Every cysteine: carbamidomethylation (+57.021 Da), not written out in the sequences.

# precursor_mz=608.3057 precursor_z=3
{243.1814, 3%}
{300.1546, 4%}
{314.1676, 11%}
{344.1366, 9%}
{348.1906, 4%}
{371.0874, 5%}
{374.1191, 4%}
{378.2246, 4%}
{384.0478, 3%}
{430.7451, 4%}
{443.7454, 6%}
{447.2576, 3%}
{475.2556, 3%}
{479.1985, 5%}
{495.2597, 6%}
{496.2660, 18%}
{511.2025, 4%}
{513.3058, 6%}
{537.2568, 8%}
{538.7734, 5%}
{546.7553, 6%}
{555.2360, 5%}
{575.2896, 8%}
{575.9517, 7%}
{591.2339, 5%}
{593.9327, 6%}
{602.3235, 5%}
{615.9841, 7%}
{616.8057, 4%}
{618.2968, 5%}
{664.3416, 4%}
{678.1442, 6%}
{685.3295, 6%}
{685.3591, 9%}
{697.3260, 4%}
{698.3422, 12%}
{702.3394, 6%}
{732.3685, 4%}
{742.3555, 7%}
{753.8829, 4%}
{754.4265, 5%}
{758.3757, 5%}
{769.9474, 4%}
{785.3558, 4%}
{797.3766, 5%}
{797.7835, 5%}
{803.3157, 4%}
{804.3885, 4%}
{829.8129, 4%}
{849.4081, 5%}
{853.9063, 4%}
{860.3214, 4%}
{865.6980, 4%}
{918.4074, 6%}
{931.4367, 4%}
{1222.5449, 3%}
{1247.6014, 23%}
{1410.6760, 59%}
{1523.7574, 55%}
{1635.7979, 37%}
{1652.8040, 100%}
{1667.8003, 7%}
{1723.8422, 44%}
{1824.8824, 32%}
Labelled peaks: {"y6++": 430.7451, "y7++ +E": 495.2597, "y9 +EE": 1247.6014, "y10 +Y": 1410.6760, "y11 +L": 1523.7574, "y12 +E": 1652.8040, "y13 +A": 1723.8422, "b3 +VAE": 300.1546, "y10-NH3++": 697.3260, "y12-NH3": 1635.7979, "y13-NH3++": 853.9063, "int AEL": 314.1676}
Match: VAELYEEEMRELRR
ID confidence: probable
Next best: -
Monoisotopic mass: 1821.9043 Da
Bonds covered: 7 of 13
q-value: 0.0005
Protein match: Desmin (Des, P31001)
Residues: 150-163
Taxon: Mus musculus
Observed mass: 1821.895 Da

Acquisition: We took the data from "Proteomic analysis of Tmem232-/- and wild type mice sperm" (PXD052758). Species of origin: Mus musculus. Sample details: material: sperm from caudal epididymis; time: 8 weeks old; multiplexed genotypes: Tmem232 knockout and wild type. Digestion enzyme: trypsin. Acquisition was done on timsTOF Pro. Peaks come from MaxQuant's processed lists, in which most multiply charged fragments are given as 1+.